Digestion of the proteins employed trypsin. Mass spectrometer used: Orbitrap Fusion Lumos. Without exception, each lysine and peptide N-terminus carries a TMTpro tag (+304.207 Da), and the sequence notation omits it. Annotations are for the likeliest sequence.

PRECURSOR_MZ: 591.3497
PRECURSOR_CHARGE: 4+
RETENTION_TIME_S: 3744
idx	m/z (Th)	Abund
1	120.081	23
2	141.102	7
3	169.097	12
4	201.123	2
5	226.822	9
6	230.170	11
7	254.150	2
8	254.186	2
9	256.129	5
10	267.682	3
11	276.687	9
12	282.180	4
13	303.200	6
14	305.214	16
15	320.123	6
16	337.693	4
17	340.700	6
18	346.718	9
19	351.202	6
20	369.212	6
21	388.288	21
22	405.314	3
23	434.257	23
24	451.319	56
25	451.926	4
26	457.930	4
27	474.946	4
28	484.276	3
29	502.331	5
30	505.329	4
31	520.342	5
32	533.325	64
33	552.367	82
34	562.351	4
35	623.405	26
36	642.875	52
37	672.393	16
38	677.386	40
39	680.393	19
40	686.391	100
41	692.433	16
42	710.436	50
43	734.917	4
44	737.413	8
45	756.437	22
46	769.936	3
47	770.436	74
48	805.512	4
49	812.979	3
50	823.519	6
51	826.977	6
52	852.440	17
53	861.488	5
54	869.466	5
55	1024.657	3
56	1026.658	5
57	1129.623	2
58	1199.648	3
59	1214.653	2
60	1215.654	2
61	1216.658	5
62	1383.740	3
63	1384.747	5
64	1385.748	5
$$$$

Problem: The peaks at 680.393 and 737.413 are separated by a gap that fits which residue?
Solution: gap=57.020; residue=glycine (G); residue mass=57.021

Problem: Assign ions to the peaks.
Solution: 451.32 [y1], 552.37 [y2], 276.69 [y2^2+], 623.41 [y3], 710.44 [y4], 823.52 [y5], 434.26 [b1], 533.33 [b2], 680.39 [b3], 737.41 [b4], 852.44 [b5], 642.88 [b6^2+], 686.39 [b7^2+], 734.92 [b8^2+], 770.44 [b9^2+], 826.98 [b10^2+], 267.68 [y2-18^2+], 303.20 [y3-18^2+], 346.72 [y4-18^2+], 805.51 [y5-18], 677.39 [b7-18^2+], 861.49 [b11-18^2+], 505.33 [a2], 141.10 [internal-PA-28], 169.10 [internal-PA], 201.12 [internal-IS], 256.13 [internal-SPA], 282.18 [internal-PAI], 320.12 [internal-FGD], 369.21 [internal-SPAI], 502.33 [internal-KS-18], 520.34 [internal-KS], 120.08 [imm. F], 305.21 [intact tag]

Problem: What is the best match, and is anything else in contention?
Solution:
- EVFGDKSPAISATK, 0.99

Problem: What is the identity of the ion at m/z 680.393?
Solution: It is b3 at m/z 680.393: the first 3 residues (EVF), charge 1+.

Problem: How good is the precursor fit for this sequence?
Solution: Theoretical m/z 591.3504; mass error -1.2 ppm.

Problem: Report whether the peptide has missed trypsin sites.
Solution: It contains 1, located after K6.